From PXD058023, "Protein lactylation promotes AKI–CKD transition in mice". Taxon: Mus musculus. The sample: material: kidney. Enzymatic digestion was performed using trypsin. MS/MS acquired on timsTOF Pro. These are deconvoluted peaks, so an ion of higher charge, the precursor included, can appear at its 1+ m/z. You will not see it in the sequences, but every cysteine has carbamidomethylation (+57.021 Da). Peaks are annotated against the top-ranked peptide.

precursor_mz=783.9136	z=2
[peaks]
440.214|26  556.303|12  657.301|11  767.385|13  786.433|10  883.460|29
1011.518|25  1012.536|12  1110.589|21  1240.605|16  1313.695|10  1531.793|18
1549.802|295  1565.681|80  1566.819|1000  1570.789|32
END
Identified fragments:
- precursor, 1566.819
- y6, 883.460
- b4-NH3, 440.214
- y7, 1011.518
- y8, 1110.589
- b5, 556.303
Likeliest peptide: QSQLVQEK[+86.0368]DHLR [very weak]